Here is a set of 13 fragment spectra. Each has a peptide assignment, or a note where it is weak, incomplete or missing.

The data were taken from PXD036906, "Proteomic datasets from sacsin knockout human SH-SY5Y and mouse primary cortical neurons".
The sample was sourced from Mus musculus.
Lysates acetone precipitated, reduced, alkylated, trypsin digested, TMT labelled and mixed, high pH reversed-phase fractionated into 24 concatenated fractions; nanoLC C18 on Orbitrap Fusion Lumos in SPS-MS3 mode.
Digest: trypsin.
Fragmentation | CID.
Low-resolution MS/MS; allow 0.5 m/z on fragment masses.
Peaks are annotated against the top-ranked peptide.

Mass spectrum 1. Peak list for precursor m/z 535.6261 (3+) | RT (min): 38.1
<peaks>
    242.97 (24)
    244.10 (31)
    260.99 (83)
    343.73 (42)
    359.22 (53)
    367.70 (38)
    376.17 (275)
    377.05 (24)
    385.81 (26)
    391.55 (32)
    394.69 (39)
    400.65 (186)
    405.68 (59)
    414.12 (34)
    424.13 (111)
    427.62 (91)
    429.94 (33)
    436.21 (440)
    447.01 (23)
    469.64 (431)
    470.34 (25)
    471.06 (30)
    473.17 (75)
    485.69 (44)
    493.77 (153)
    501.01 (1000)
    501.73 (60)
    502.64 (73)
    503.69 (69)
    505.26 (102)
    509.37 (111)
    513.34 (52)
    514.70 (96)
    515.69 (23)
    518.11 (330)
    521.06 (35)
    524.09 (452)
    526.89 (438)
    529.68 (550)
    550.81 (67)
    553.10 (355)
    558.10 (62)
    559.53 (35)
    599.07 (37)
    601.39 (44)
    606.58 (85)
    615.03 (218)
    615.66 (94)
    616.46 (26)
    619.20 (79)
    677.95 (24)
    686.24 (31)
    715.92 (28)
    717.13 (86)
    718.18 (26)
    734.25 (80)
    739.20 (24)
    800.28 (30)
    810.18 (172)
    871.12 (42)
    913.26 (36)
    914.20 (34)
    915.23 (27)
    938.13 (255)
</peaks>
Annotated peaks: {"376.17": "y1 +K(+229.16)", "505.26": "y2 +E", "619.20": "y3 +N", "734.25": "y4 +D", "524.09": "y7++ +QNA", "558.10": "b3 +(+229.16)-SLQ", "686.24": "b4 +Q", "800.28": "b5 +N", "400.65": "b5++", "436.21": "b6++ +A", "493.77": "b7++ +D", "615.03": "b9++ +NE", "717.13": "y4-NH3", "427.62": "b6-H2O++ or b6-NH3++", "529.68": "parent-H2O+++", "377.05": "y1 isotope", "718.18": "y4-NH3 isotope"}
Top candidate: (+229.16)-SLQQNADNEK(+229.16) - very high
Intensity explained: 37%

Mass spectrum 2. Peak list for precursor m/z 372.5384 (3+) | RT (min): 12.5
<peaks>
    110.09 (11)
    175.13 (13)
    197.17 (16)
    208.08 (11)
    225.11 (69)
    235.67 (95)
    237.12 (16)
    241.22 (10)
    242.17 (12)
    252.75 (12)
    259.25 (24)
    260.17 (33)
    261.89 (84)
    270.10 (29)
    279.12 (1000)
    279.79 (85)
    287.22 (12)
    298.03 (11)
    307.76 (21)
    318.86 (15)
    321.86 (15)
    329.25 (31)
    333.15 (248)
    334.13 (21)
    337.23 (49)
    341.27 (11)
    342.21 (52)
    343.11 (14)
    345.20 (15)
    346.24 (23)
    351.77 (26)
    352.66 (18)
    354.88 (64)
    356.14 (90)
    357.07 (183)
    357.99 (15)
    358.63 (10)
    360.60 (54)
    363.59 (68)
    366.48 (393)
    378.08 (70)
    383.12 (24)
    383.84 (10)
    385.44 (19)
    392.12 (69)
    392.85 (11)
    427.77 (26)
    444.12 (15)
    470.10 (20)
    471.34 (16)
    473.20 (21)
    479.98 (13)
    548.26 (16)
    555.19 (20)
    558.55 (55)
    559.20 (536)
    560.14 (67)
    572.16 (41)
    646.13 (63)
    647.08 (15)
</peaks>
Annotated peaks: {"261.89": "y2 +SR", "333.15": "y3 +A", "470.10": "y4 +H", "235.67": "y4++", "279.12": "y5++ +S", "559.20": "b3 +(+229.16)-TLD", "646.13": "b4 +S", "392.12": "b5++ +H", "427.77": "b6++ +A", "366.48": "parent-H2O+++", "560.14": "b3 isotope", "647.08": "b4 isotope"}
Top candidate: (+229.16)-TLDSHASR - very high
Intensity explained: 64%

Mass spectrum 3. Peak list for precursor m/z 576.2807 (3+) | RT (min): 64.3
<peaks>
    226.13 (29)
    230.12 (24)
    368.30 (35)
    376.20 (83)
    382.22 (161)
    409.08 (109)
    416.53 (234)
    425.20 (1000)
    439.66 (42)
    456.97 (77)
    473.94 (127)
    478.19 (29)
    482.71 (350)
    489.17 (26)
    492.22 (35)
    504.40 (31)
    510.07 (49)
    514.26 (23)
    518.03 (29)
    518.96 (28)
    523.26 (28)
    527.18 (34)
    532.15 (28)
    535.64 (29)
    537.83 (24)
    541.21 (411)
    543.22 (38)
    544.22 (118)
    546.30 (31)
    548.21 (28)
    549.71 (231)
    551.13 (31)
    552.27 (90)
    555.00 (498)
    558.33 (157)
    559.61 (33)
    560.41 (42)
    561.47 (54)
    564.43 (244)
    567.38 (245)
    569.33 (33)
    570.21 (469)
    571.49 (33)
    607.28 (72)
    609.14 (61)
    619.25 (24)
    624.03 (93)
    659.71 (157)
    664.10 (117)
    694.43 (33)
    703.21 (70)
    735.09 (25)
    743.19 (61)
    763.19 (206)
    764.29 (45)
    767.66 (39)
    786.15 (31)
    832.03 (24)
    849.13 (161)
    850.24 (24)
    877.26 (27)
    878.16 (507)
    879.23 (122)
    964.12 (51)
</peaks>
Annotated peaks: {"409.08": "y3 +SM(+15.99)R", "510.07": "y4 +T", "624.03": "y5 +N", "849.13": "y7 +PQ", "425.20": "y7++", "964.12": "y8 +D", "482.71": "y8++", "532.15": "y9++ +V", "478.19": "b2 +(+229.16)-TF", "664.10": "b4 +EG", "763.19": "b5 +V", "382.22": "b5++", "878.16": "b6 +D", "439.66": "b6++", "552.27": "b8++ +PQ", "609.14": "b9++ +N", "659.71": "b10++ +T", "703.21": "b11++ +S", "416.53": "y7-NH3++ or y7-H2O++", "473.94": "y8-NH3++ or y8-H2O++", "570.21": "parent-H2O+++", "764.29": "b5 isotope", "850.24": "y7 isotope", "879.23": "b6 isotope"}
Top candidate: (+229.16)-TFEGVDPQNTSM(+15.99)R - very high
Intensity explained: 58%

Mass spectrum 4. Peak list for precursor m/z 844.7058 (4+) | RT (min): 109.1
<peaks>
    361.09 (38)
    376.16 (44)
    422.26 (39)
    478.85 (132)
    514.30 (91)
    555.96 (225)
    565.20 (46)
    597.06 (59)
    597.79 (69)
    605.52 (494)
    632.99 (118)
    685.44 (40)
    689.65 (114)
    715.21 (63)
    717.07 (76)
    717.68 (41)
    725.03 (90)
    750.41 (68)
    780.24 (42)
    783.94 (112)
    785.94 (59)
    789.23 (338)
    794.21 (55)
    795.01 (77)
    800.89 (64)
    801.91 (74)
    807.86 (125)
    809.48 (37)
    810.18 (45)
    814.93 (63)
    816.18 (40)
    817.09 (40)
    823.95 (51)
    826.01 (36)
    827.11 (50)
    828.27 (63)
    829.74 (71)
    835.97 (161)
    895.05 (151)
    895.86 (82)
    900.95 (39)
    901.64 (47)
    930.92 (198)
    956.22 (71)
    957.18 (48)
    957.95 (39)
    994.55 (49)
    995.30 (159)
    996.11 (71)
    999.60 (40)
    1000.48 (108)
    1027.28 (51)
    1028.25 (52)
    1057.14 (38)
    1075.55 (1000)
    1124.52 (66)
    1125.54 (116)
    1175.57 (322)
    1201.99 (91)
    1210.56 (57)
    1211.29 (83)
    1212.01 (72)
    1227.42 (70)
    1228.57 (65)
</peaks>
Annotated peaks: {"632.99": "y11++", "689.65": "y12++ +L", "725.03": "y13++ +A", "789.23": "y14++ +Q", "895.05": "y16++ +VL", "995.30": "y18++ +EA", "1075.55": "y19++ +C(+57.02)", "783.94": "y21+++ +TV", "807.86": "y22+++ +A", "478.85": "b6++", "514.30": "b7++ +A", "1000.48": "b16++", "930.92": "y17++ or y25+++", "1175.57": "y21++ or y10-H2O"}
Top candidate: (+229.16)-LNEEQIATVC(+57.02)EAVLQALAYLHAQGVIHR - very high
Intensity explained: 46%

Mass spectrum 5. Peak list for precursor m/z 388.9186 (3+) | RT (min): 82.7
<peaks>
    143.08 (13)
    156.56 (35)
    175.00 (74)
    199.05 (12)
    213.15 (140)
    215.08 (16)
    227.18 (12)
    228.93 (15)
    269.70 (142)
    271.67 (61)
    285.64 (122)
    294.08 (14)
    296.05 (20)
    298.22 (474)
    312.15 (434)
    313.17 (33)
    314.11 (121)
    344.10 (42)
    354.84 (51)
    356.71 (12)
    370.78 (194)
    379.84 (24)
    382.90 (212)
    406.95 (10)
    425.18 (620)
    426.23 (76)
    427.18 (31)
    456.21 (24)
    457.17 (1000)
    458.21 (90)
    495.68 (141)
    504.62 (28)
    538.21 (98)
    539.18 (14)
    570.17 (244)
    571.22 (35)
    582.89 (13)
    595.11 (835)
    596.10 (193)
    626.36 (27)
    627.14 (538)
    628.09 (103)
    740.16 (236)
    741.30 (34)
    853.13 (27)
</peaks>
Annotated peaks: {"175.00": "y1 +R", "312.15": "y2 +H", "156.56": "y2++", "425.18": "y3 +I", "213.15": "y3++", "538.21": "y4 +L", "269.70": "y4++", "595.11": "y5 +G", "298.22": "y5++", "354.84": "y6++ +L", "344.10": "b1 +(+229.16)-N", "457.17": "b2 +L", "570.17": "b3 +L", "285.64": "b3++", "627.14": "b4 +G", "314.11": "b4++", "740.16": "b5 +L", "370.78": "b5++", "495.68": "b7++ +IH", "382.90": "parent-H2O+++", "426.23": "y3 isotope", "458.21": "b2 isotope", "539.18": "y4 isotope", "571.22": "b3 isotope", "596.10": "y5 isotope", "628.09": "b4 isotope", "741.30": "b5 isotope"}
Top candidate: (+229.16)-NLLGLIHR - very high
Intensity explained: 94%

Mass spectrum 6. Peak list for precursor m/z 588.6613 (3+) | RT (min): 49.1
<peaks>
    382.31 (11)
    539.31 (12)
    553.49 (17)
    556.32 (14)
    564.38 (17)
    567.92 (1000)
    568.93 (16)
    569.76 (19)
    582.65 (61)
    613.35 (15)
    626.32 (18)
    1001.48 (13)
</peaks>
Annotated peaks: {"1001.48": "b7", "582.65": "parent-H2O+++"}
Top candidate: (+229.16)-NVISQTEHSYK(+229.16) - high
Intensity explained: 6%

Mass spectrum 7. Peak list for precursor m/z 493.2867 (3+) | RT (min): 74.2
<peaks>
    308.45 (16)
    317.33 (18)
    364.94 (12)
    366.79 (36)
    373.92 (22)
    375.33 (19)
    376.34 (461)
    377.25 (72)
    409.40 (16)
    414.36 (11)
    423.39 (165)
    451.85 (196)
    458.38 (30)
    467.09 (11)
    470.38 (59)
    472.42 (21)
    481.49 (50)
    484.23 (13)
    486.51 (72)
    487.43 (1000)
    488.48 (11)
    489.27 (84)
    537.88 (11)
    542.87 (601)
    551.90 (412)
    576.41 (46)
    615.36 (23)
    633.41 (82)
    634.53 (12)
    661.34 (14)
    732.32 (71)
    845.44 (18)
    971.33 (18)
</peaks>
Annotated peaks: {"376.34": "y1 +K(+229.16)", "489.27": "y2 +L", "576.41": "y3 +S", "633.41": "y4 +G", "373.92": "y5++ +L", "661.34": "b4", "732.32": "b5 +A", "366.79": "b5++", "845.44": "b6 +L", "423.39": "b6++", "451.85": "b7++ +G", "551.90": "b9++ +SL", "472.42": "y2-NH3", "615.36": "y4-H2O", "542.87": "b9-H2O++", "487.43": "parent-H2O+++", "377.25": "y1 isotope", "634.53": "y4 isotope"}
Top candidate: (+229.16)-AC(+57.02)AEALGSLK(+229.16) - very high
Intensity explained: 90%

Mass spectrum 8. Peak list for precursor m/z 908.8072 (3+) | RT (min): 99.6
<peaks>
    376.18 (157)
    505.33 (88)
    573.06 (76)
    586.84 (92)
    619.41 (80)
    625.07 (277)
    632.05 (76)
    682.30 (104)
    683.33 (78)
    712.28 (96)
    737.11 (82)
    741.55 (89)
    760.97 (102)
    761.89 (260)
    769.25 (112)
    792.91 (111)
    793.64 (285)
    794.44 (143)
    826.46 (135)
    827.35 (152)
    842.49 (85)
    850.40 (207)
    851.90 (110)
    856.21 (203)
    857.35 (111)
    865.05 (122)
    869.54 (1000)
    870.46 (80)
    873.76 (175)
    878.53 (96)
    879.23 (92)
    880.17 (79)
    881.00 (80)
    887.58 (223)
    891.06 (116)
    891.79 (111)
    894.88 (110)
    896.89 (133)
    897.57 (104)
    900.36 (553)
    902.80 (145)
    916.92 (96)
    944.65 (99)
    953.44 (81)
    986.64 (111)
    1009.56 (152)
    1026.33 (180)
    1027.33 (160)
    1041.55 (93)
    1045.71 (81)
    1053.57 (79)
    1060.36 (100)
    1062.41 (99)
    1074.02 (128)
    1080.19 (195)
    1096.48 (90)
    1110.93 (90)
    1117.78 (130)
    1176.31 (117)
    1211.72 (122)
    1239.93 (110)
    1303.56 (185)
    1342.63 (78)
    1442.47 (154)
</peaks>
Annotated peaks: {"376.18": "y1 +K(+229.16)", "769.25": "y4 +HQQ", "573.06": "b3 +(+229.16)-DLD", "878.53": "b13++", "1110.93": "b17++", "869.54": "b13-H2O++", "902.80": "parent-H2O+++"}
Top candidate: (+229.16)-DLDQLVEMANYYALSHQQK(+229.16) - moderate

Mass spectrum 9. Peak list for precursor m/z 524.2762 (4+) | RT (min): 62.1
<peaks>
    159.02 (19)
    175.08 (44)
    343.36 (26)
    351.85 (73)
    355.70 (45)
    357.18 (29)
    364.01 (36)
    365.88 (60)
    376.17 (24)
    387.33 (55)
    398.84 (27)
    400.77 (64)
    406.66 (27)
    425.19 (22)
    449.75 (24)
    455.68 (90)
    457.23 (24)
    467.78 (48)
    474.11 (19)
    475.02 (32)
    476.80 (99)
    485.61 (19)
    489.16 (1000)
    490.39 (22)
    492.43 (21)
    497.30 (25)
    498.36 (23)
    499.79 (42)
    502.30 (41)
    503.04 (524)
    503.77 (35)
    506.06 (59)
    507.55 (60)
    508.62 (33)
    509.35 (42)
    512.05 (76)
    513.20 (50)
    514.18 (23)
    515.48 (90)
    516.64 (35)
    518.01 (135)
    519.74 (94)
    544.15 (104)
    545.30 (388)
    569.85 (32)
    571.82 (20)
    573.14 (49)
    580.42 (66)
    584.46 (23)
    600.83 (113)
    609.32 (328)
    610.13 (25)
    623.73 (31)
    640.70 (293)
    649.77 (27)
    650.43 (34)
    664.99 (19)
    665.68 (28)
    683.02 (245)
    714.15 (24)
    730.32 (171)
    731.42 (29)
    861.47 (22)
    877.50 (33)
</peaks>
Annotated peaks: {"175.08": "y1 +R", "387.33": "y3 +PD", "474.11": "y4 +S", "398.84": "y8++", "476.80": "y9++ +R", "609.32": "y11++ +QH", "683.02": "y12++ +F", "455.68": "y12+++", "343.36": "b1 +(+229.16)-L", "544.15": "b3 +NS", "730.32": "b4 +W", "877.50": "b5 +F", "545.30": "y5 or y10++", "640.70": "b15+++ or b8-H2O++", "519.74": "parent-H2O++++", "159.02": "Imm-W", "731.42": "b4 isotope"}
Top candidate: (+229.16)-LNSWFQHRPPGASPDR - very high
Intensity explained: 38%

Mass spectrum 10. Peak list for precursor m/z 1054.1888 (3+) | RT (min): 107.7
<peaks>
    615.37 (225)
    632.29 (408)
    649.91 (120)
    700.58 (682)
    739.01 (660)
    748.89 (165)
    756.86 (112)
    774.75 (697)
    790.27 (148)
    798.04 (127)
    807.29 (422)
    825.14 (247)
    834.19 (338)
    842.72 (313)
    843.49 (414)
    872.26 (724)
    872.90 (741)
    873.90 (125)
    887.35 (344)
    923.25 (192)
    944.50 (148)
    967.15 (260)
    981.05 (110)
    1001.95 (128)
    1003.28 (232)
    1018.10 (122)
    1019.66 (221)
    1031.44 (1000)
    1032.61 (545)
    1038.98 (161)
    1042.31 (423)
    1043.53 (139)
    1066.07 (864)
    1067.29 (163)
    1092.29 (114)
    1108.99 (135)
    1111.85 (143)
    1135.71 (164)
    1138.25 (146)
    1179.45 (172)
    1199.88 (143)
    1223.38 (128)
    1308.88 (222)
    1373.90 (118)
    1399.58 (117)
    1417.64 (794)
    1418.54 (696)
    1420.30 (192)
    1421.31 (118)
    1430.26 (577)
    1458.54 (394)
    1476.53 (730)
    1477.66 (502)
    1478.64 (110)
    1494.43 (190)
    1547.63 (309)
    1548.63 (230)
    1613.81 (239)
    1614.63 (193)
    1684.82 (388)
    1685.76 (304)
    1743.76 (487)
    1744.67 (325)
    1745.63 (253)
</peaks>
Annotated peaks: {"632.29": "y6", "1179.45": "y11", "1476.53": "y14 +PEA", "739.01": "y14++", "1547.63": "y15 +A", "774.75": "y15++", "1743.76": "y17 +PV", "872.90": "y17++", "923.25": "y18++ +T", "1108.99": "y22++", "887.35": "b7", "944.50": "b8 +G", "1031.44": "b9 +S", "1417.64": "b13", "1613.81": "b15 +PV", "807.29": "b15++", "1684.82": "b16 +A", "842.72": "b16++", "1199.88": "b23++", "1308.88": "b25++ +MS", "1458.54": "b28++ +ELG", "1399.58": "b13-H2O", "1038.98": "b20-H2O++", "615.37": "b11++ or y6-NH3", "1032.61": "b9 isotope", "1418.54": "b13 isotope", "1477.66": "y14 isotope", "1548.63": "y15 isotope", "1614.63": "b15 isotope", "1685.76": "b16 isotope", "1744.67": "y17 isotope"}
Top candidate: (+229.16)-AEAESGLGSPTSTPVAPEALSSEMSELGAR - high
Intensity explained: 60%

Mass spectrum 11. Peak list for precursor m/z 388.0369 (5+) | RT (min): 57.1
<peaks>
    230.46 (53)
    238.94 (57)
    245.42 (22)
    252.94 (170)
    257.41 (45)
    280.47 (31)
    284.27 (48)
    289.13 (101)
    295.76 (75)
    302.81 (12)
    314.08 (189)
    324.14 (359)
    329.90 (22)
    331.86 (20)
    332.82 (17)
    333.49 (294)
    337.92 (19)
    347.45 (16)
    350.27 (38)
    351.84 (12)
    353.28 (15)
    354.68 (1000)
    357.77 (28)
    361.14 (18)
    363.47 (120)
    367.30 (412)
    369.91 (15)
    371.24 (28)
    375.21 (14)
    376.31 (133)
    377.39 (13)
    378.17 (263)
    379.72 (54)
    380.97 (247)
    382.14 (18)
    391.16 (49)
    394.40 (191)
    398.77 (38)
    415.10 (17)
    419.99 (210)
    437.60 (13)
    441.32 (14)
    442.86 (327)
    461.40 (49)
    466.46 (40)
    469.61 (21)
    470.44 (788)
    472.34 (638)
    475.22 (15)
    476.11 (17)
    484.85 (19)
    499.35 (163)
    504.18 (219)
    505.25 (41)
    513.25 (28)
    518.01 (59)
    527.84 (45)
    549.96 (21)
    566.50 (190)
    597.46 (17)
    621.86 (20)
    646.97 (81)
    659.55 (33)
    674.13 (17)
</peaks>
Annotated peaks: {"376.31": "y1 +K(+229.16)", "513.25": "y2 +H", "363.47": "y4++ +VI", "419.99": "y5++ +L", "470.44": "y6++ +T", "367.30": "b1 +(+229.16)-H", "504.18": "b2 +H", "252.94": "b2++", "394.40": "b5++ +PGE", "442.86": "b6++ +P", "499.35": "b7++ +L", "333.49": "b7+++", "549.96": "b8++ +T", "566.50": "y8-H2O++", "646.97": "b10-H2O++", "314.08": "y6+++ or y3++", "377.39": "y1 isotope", "505.25": "b2 isotope"}
Top candidate: (+229.16)-HHPGEPLTLVIHK(+229.16) - very high
Intensity explained: 49%

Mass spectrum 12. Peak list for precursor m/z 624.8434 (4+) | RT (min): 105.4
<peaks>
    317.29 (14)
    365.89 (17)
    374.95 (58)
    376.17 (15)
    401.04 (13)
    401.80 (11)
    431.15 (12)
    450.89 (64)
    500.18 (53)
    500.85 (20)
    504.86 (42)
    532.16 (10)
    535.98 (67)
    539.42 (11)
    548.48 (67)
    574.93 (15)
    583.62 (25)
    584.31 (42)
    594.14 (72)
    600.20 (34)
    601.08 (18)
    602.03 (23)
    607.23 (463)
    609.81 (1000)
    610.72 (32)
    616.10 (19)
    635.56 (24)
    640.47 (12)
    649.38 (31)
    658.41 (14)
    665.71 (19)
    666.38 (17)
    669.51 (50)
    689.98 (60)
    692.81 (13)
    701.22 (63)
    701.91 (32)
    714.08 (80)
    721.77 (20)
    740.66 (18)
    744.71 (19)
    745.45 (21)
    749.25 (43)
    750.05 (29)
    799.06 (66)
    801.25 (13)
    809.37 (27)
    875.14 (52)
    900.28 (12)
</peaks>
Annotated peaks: {"714.08": "y10++", "799.06": "y12++ +VA", "535.98": "b10++"}
Top candidate: (+229.16)-DGVSAAAVVAEMASFLDTRK(+229.16) - very high
Intensity explained: 7%

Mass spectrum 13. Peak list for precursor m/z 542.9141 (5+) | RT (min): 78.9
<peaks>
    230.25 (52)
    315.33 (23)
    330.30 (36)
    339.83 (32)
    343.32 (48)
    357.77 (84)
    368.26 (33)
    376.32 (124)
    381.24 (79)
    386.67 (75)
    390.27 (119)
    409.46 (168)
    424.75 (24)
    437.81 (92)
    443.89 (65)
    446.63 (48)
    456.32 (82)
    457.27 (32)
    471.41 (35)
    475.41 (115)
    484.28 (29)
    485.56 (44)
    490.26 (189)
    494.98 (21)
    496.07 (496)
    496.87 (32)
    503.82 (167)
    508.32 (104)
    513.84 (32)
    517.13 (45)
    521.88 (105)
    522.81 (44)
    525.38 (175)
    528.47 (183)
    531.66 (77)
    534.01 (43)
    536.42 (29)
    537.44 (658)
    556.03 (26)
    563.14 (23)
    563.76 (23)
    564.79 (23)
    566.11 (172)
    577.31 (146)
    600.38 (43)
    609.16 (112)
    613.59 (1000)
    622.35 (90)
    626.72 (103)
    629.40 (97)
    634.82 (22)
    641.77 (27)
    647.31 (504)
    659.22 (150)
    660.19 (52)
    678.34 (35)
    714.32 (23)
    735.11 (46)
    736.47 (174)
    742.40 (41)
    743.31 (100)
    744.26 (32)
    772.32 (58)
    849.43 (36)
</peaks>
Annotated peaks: {"390.27": "y7++", "613.59": "y11++", "409.46": "y11+++", "528.47": "y12+++ +K(+229.16)", "609.16": "y14+++ +EL", "647.31": "y15+++ +N", "659.22": "b4", "772.32": "b5 +L", "743.31": "b9++", "577.31": "y5-H2O", "508.32": "y9++ or b7++", "660.19": "b4 isotope"}
Top candidate: (+229.16)-AENDLNELK(+229.16)PLVHSPHAIVR - high
Intensity explained: 39%